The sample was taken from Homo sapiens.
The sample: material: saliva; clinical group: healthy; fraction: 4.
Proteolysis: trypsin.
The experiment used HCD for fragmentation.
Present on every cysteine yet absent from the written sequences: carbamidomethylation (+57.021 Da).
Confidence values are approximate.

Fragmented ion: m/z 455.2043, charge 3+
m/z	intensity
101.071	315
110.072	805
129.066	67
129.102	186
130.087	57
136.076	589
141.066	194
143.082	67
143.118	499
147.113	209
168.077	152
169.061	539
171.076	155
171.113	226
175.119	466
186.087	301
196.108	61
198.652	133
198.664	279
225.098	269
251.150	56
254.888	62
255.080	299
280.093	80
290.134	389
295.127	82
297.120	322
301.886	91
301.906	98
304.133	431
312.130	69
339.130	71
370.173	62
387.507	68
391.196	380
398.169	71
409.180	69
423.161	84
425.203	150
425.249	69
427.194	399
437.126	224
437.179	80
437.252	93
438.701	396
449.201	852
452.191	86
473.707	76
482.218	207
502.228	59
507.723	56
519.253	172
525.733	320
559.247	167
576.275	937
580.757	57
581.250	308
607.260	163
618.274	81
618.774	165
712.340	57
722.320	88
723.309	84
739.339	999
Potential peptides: {"QGQSSHYGQTDR": "near certain"}
Mods: none
Calculated monoisotopic mass: 1362.5913 Da
Precursor mass error: -0.1 ppm
Stretches of unproven order: T10-D11
Identified fragments:
ion	m/z
a1+	101.071
Imm-H	110.072
Imm-Y	136.076
b2-H2O+	168.077
b2-NH3+	169.061
y1+	175.119
b2+	186.087
internal SH	225.098
b3-NH3+	297.120
b6-H2O++	304.133
internal SSH	312.130
y6++	370.173
y3+	391.196
y7++	438.701
parent-H2O+++	449.201
y8-NH3++	473.707
y8++	482.218
y4-NH3+	502.228
y4+	519.253
y9++	525.733
y5-NH3+	559.247
y5+	576.275
y10-H2O++	580.757
y10-NH3++	581.250
b6-H2O+	607.260
y11++	618.274
y6+	739.339